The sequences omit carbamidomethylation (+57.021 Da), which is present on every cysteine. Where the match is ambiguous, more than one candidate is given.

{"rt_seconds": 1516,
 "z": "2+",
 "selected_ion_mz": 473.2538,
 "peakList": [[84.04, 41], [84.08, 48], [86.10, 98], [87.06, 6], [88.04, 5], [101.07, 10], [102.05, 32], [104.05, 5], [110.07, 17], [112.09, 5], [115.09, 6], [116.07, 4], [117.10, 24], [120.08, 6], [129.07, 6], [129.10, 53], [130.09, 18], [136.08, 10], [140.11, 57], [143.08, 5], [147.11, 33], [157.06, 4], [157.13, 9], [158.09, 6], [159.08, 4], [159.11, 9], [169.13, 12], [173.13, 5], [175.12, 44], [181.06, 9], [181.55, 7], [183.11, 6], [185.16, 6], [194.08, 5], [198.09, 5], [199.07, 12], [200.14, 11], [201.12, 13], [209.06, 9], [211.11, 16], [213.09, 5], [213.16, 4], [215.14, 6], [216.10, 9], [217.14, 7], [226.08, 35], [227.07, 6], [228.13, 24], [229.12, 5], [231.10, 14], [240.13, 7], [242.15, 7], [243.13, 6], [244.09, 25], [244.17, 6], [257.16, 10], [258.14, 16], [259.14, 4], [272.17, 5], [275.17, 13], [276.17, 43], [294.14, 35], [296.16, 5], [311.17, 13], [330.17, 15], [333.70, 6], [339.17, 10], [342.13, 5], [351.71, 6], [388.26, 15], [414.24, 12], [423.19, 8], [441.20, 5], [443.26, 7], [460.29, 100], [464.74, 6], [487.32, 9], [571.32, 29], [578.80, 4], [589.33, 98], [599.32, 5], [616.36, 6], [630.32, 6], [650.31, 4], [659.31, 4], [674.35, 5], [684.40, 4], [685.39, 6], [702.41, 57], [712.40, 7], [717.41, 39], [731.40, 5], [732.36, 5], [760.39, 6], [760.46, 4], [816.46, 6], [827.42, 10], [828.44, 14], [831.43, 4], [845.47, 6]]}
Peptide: ENLEK(prop)TR
How sure: 0.90
Could also be: nothing close
Mods: propionylation on K5
Chemical formula: C39H68N12O15
Calculated monoisotopic mass: 944.4927 Da
Mass error: +0.4 ppm
Matched intensity: 48%
Bonds covered: 6 of 6
Measured neutral mass: 944.493 Da
Order not fixed by the main ion series: none
What each peak is: 84.04 [Imm-E-H2O], 86.10 [Imm-L/I], 87.06 [Imm-N], 102.05 [a1], 112.09 [Imm-R-NH3], 158.09 [y1-NH3], 175.12 [y1], 200.14 [internal NL-CO], 215.14 [internal LE-CO], 216.10 [a2], 226.08 [b2-H2O], 227.07 [b2-NH3], 228.13 [internal NL], 243.13 [internal LE], 244.09 [b2], 259.14 [y2-NH3], 276.17 [y2], 339.17 [b3-H2O], 351.71 [y5^2], 443.26 [y3-NH3], 460.29 [y3], 464.74 [prec-NH3^2], 571.32 [y4-H2O], 589.33 [y4], 684.40 [y5-H2O], 685.39 [y5-NH3], 702.41 [y5], 816.46 [y6]

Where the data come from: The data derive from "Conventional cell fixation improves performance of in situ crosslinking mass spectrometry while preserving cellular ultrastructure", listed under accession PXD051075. Species in the dataset: Escherichia coli and Homo sapiens. Sample details: strain: A549; material: cells; treatment: 4% formaldehyde fixation; dose: 1 mM labeling reagent; time: 30 min labeling; medium: Ham's F-12K with 10% FBS. Digest: trypsin. The fragmentation method was HCD, and the measurements were made on Orbitrap Eclipse.